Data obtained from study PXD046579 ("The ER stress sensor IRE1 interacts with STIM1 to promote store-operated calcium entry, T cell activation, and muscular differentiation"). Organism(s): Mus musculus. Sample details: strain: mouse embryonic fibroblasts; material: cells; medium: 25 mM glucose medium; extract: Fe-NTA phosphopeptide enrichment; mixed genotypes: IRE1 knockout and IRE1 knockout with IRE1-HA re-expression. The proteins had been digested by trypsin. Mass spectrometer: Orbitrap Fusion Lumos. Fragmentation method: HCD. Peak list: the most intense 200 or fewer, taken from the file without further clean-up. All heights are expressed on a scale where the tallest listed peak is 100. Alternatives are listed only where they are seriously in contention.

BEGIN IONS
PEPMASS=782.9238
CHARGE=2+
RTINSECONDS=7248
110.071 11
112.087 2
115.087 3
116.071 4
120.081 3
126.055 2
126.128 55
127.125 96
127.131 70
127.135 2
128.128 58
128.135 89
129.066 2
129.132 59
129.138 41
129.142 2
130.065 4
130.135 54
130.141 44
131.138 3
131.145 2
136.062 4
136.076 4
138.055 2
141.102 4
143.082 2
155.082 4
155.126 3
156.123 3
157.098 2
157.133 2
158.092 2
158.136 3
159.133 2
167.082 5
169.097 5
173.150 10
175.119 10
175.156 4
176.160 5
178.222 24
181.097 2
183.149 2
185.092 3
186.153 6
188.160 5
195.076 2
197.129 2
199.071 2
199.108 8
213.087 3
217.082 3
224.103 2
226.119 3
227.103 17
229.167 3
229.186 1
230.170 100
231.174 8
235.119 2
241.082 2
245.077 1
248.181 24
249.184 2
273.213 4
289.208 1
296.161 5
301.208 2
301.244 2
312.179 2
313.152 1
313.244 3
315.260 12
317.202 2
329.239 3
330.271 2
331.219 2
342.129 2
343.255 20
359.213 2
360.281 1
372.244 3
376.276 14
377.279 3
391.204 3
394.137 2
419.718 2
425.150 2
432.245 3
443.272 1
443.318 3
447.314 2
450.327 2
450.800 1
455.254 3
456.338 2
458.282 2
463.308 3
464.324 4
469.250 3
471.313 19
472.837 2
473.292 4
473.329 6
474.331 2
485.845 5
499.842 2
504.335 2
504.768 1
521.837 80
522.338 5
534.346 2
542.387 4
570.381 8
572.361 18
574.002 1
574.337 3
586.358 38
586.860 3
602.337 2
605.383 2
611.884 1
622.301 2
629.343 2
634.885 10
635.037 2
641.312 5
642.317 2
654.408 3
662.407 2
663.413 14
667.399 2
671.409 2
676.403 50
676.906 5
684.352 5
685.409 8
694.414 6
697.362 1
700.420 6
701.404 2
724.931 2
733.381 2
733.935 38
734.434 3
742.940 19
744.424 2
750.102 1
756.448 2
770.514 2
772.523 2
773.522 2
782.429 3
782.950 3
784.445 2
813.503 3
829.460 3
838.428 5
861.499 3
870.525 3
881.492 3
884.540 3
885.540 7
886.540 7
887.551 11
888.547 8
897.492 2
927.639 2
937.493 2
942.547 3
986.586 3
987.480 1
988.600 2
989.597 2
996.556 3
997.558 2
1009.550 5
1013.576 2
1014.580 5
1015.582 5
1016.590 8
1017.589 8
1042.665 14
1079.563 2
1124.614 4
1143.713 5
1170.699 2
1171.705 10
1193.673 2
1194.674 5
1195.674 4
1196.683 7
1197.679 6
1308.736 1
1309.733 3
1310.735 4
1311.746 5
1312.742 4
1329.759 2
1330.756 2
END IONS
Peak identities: 116.071 [y1], 126.128 [tag reporter], 127.125 [tag reporter], 127.131 [tag reporter], 127.135 [tag reporter], 128.128 [tag reporter], 128.135 [tag reporter], 129.132 [tag reporter], 129.138 [tag reporter], 129.142 [tag reporter], 130.135 [tag reporter], 130.141 [tag reporter], 131.138 [tag reporter], 131.145 [tag reporter], 199.108 [y2-H3PO4], 230.170 [cleaved tag], 231.174 [cleaved tag 13C], 296.161 [y3-H3PO4], 315.260 [a1], 342.129 [int(DEP)], 343.255 [b1], 394.137 [y3], 443.318 [a2], 464.324 [b4++], 471.313 [b2], 521.837 [b5++], 522.338 [b5++ 13C], 542.387 [a3], 570.381 [b3], 572.361 [int(VK[TMT6plex]D)], 586.358 [b6++], 586.860 [b6++ 13C], 602.337 [int(K[TMT6plex]DE)], 634.885 [b7++], 676.403 [b8-H3PO4++], 676.906 [b8-H3PO4++ 13C], 700.420 [int(QVK[TMT6plex]D)], 701.404 [int(VK[TMT6plex]DE)], 733.935 [precursor-H3PO4++], 734.434 [precursor-H3PO4++ 13C], 897.492 [y6-H3PO4], 927.639 [b4], 996.556 [y7-H3PO4], 997.558 [y7-H3PO4 13C], 1042.665 [b5], 1124.614 [y8-H3PO4], 1143.713 [a6], 1171.705 [b6]
Peptide matches:
1. [TMT6plex]-IQVK[TMT6plex]DEPT[Phospho]P [99%]
Elemental formula: C61[13C]8H116N13[15N]2O23P; Share of listed intensity explained: 66%; Bonds covered: 8 of 8; Residues the ladder does not order: none